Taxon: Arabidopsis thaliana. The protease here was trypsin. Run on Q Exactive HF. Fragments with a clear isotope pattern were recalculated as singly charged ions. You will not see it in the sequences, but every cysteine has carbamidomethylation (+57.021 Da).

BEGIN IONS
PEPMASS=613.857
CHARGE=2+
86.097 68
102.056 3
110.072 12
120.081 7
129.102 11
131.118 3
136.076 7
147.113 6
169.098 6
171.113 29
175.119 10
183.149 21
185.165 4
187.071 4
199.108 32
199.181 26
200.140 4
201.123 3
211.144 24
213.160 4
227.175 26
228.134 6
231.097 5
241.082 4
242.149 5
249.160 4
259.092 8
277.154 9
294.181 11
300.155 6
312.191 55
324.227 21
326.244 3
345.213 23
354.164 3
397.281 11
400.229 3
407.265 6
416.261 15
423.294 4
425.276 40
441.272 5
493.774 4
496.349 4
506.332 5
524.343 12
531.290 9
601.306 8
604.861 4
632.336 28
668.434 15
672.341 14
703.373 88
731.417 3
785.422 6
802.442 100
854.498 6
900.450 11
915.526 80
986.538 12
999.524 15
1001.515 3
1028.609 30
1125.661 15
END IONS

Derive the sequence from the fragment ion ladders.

Neutral precursor mass: 1225.699 Da, from m/z 613.857 at charge 2+.

y series (read from the C-terminus; start 19.018, water plus a proton):
y1 175.119: +156.101 = R
y 416.261: +241.142 = perhaps L/I + Q (order unknown)
y 531.290: +115.029 = D
y 632.336: +101.046 = T
y 703.373: +71.037 = A
y 802.442: +99.069 = V
y 915.526: +113.084 = L/I
y 1028.609: +113.083 = L/I
y 1125.661: +97.052 = P
From the final y ion to the full peptide (MH+): 101.05 = T

b ladder as read from the N-terminus, with a proton (1.007) as the base:
b2 199.108: +198.101 = perhaps P + T (order unknown)
b3 312.191: +113.083 = L/I
b4 425.276: +113.085 = L/I
b5 524.343: +99.067 = V

That gives TPLLVATD[241.142]R; these steps do not settle the rest. L = Leu or Ile.

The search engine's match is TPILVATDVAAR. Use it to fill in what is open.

- VAA: calculated 241.143, observed 241.142
The peptide's calculated mass is 1225.703 Da.

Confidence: very strong, 99%
Fragment assignments: 802.442 is y8 | 703.373 is y7 | 915.526 is y9 | 86.097 is Imm-L/I | 312.191 is b3 | 425.276 is b4 | 199.108 is b2 | 1028.609 is y10 | 171.113 is a2 | 632.336 is y6 | 199.181 is int(IL-CO) | 227.175 is int(IL) | 211.144 is int(PI) | 183.149 is int(PI-CO) | 324.227 is int(PIL) | 416.261 is y4 | 1125.661 is y11 | 524.343 is b5 | 397.281 is a4 | 294.181 is b3-H2O | 175.119 is y1 | 531.290 is y5 | 785.422 is y8-NH3 | 407.265 is b4-H2O | 242.149 is int(VAA) | 506.332 is b5-H2O | 185.165 is int(LV-CO) | 423.294 is int(PILV) | 496.349 is a5 | 213.160 is int(LV) | 326.244 is int(ILV)